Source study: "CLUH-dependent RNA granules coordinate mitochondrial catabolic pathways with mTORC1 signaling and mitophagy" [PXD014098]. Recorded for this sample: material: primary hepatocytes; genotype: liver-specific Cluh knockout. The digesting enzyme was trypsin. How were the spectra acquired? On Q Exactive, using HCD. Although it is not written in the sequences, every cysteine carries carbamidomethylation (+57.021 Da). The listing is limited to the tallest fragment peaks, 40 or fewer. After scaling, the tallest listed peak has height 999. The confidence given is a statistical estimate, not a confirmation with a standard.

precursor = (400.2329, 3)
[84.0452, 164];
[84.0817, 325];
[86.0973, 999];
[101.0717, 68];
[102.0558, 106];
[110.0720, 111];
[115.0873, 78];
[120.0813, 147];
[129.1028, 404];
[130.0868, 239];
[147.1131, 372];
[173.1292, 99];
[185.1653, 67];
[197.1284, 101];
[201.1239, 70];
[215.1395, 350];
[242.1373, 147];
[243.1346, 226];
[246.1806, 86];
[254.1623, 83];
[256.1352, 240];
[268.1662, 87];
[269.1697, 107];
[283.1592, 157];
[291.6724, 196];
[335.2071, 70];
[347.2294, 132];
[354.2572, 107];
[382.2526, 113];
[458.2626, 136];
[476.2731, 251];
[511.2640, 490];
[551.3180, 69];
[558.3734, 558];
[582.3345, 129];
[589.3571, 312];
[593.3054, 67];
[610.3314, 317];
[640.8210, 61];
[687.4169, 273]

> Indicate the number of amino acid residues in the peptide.
Its length is 10 residues.

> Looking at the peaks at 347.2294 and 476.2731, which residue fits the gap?
The distance between the peaks is 129.0437, which fits the residue mass of glutamate (E), 129.0426.

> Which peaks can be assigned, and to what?
- 147.1131: y1 +K
- 246.1806: y2 +V
- 347.2294: y3 +T
- 476.2731: y4 +E
- 589.3571: y5 +L
- 551.3180: y9^2
- 254.1623: b2 +PR
- 511.2640: b4 +EQ
- 256.1352: b4^2
- 610.3314: b5 +V
- 129.1028: y1-H2O
- 130.0868: y1-NH3
- 458.2626: y4-H2O
- 593.3054: b5-NH3
- 582.3345: a5
- 173.1292: int(TV-CO)
- 201.1239: int(TV)
- 215.1395: int(LE-CO)
- 243.1346: int(LE)
- 84.0452: E-H2O immonium
- 84.0817: K-NH3 immonium
- 86.0973: L/I immonium
- 101.0717: Q immonium
- 102.0558: E immonium

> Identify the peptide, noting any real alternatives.
PREQVLETVK
Confidence: firm